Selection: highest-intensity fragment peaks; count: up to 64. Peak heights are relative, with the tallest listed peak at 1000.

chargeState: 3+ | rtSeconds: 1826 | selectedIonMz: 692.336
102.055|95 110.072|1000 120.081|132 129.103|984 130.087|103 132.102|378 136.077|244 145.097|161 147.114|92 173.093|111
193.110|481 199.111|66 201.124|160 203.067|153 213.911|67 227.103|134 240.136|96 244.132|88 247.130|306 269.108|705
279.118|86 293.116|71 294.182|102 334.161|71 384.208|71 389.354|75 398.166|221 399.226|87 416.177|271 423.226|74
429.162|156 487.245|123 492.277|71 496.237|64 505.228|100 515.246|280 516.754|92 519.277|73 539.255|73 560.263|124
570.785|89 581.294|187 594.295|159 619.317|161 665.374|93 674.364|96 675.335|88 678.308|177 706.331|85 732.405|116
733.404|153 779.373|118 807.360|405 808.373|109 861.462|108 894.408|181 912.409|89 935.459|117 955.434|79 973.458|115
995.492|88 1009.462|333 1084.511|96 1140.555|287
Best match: HMFVYEKPPKEEPESDI [high]
Modified residues: none
Molecular formula: C94H139N21O30S
Bonds covered: 11 of 16
Protein match: Mitochondrial import inner membrane translocase subunit TIM54 (TIM54, P47045)
Location: 462-478
Organism: Saccharomyces cerevisiae
Residues whose order the peaks leave open: H1-M2, P9-E12, P13-E14
Assigned peaks: immonium E (102.06), immonium H (110.07), immonium F (120.08), y1 (132.10), immonium Y (136.08), internal SD (203.07), internal EP (227.10), y2 (247.13), b2 (269.11), internal MF (279.12), internal YE (293.12), y3 (334.16), b3-H2O (398.17), b3 (416.18), internal PESD (429.16), b4 (515.25), b8++ (516.75), internal FVYE (539.26), y5 (560.26), y10++ (570.79), internal PPKEE (581.29), b5 (678.31), b6 (807.36), b7 (935.46), y10 (1140.56)

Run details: Biological source: Saccharomyces cerevisiae. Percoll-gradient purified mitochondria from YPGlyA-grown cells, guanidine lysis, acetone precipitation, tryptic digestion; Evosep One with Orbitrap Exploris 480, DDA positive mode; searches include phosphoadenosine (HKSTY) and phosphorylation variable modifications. Sample details: material: mitochondria; genotype: wild type; method: Orbitrap Exploris 480, DDA positive mode. Digestion of the proteins employed trypsin. The fragmentation method was HCD.